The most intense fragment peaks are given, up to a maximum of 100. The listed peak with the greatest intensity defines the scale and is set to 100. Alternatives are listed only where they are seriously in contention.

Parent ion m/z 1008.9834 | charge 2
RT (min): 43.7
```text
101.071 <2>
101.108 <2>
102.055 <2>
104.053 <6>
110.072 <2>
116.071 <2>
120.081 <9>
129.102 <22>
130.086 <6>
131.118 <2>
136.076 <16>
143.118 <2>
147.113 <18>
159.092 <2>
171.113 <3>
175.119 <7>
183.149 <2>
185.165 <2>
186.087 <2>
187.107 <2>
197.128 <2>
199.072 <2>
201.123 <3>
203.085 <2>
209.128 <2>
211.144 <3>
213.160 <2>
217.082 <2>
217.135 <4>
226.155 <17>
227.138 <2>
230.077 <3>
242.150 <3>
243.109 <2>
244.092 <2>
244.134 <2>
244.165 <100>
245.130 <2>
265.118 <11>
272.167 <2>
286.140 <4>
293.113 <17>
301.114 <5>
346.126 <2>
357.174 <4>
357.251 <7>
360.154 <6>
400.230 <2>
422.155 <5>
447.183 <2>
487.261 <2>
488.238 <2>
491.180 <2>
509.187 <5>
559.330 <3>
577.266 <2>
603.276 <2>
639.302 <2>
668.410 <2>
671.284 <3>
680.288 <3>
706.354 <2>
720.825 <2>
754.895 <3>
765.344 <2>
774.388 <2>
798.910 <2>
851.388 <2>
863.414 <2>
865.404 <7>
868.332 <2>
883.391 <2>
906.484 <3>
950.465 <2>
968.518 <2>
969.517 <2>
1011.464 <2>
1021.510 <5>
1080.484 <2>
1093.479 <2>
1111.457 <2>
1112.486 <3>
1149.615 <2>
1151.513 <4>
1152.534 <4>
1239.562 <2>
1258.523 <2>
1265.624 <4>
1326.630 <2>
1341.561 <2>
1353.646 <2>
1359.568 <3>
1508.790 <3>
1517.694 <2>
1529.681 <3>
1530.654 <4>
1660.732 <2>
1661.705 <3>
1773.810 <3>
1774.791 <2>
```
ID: YEESPFDKDFTVAMIPK 99%
Mods: none; Molecular formula: C93H137N19O29S; Bonds covered: 12 of 16; From protein: Multifunctional methyltransferase subunit TRM112-like protein (PCOR1329_LOCUS51295, A0ABN9USK4); Position in protein: 31-47
Fragment assignments: 101.108 is Imm-K, 102.055 is Imm-E, 104.053 is Imm-M, 120.081 is Imm-F, 129.102 is y1-H2O, 130.086 is y1-NH3, 136.076 is Imm-Y, 143.118 is VA-CO internal, 147.113 is y1, 171.113 is VA internal, 183.149 is IP-CO internal, 199.072 is ES-H2O internal, 201.123 is TV internal, 203.085 is AM internal, 211.144 is IP internal, 217.082 is ES internal, 217.135 is PF-CO internal, 226.155 is y2-H2O, 227.138 is y2-NH3, 244.165 is y2, 245.130 is PF internal, 265.118 is a2, 293.113 is b2, 346.126 is EES internal, 357.251 is y3, 360.154 is PFD internal, 422.155 is b3, 491.180 is b4-H2O, 509.187 is b4, 559.330 is y5, 603.276 is PFDKD internal, 671.284 is b11-H2O++, 680.288 is b11++, 720.825 is b12-H2O++, 754.895 is y13++, 765.344 is b13++, 868.332 is b7, 1111.457 is b9, 1258.523 is b10, 1341.561 is b11-H2O, 1359.568 is b11, 1508.790 is y13, 1529.681 is b13, 1660.732 is b14, 1773.810 is b15

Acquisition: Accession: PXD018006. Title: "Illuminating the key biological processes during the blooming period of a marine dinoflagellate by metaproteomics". The biological material was derived from Prorocentrum donghaiense. Sample conditions: material: cells (field phytoplankton); setting: coastal sea, dinoflagellate bloom area; extract: tryptic peptides, high-pH reversed-phase fraction. Enzyme used for proteolysis: trypsin. Setup: Q Exactive HF, HCD.